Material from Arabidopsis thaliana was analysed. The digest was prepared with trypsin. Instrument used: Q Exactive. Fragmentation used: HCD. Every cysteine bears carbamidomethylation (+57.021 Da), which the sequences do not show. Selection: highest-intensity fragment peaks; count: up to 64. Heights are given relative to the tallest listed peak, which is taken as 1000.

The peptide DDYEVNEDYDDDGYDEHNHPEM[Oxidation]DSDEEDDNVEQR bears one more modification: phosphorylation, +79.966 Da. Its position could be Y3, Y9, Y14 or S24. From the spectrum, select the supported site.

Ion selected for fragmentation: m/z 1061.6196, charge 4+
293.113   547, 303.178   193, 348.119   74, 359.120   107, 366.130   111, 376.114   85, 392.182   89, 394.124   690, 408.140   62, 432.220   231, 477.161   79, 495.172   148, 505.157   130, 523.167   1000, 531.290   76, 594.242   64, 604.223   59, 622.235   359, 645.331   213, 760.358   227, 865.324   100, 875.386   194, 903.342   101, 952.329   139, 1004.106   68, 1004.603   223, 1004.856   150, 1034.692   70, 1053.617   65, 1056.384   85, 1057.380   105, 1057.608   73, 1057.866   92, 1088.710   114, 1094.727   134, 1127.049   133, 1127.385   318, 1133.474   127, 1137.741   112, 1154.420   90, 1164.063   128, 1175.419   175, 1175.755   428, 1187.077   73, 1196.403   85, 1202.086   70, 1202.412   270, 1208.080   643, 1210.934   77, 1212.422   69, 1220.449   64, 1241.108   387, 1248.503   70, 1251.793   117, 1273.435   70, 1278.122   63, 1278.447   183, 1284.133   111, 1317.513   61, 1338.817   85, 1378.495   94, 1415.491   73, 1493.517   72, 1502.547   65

S24 carries the modification: DDYEVNEDYDDDGYDEHNHPEM[Oxidation]DS[Phospho]DEEDDNVEQR. Modification at S24 explains y15^2 at 952.329, y19^2 at 1210.934 and y11 at 1415.491; modification at Y14 does not. Agreement with y15^2 at 952.329, y19^2 at 1210.934 and y22^2 at 1378.495 is found for S24 but not for Y9. S24 fits b3 at 394.124, b4 at 523.167 and y29^3 at 1208.080; the alternative, Y3, fails to.

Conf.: near certain, 99%
Ions assigned:
293.113: YE internal
303.178: y2
359.120: NED internal
366.130: a3
376.114: b3-H2O
392.182: YEV internal
394.124: b3
408.140: DYE internal
432.220: y3
495.172: a4
505.157: b4-H2O
523.167: b4
531.290: y4
594.242: a5
604.223: b5-H2O
622.235: b5
645.331: y5
760.358: y6
865.324: b7
875.386: y7
903.342: y15-H3PO4^2
952.329: y15^2
1004.106: y32^4
1088.710: y26^3
1127.049: y27^3
1127.385: y27^3 iso1
1133.474: y9
1202.412: y19-NH3^2
1208.080: y29^3
1210.934: y19^2
1241.108: y30^3
1248.503: y10
1284.133: y31^3
1317.513: y11-H3PO4
1378.495: y22^2
1415.491: y11
1493.517: y24^2